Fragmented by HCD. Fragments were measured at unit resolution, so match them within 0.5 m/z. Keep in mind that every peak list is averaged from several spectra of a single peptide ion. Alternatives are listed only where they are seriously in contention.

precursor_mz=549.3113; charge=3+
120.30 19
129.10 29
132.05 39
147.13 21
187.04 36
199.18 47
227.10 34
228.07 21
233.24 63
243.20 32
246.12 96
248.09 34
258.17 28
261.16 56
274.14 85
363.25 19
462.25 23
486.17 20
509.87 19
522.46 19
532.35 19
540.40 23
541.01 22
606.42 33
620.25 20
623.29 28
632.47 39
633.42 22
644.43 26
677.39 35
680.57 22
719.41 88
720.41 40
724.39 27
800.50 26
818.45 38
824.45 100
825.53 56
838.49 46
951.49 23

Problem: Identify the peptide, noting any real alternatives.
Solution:
1) ILVMSNGLVSGIVDTK 99%

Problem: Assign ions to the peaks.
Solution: [(129.10, "y(1)-18"), (147.13, "y(1)"), (199.18, "a(2)"), (227.10, "b(2)"), (248.09, "y(2)"), (363.25, "y(3)"), (462.25, "y(4)"), (632.47, "y(6)"), (719.41, "y(7)"), (720.41, "y(7) M+1"), (800.50, "y(8)-18 or a(8)"), (818.45, "y(8)")]

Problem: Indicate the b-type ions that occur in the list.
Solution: b2.

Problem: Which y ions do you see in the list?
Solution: y1, y2, y3, y4, y6, y7 and y8.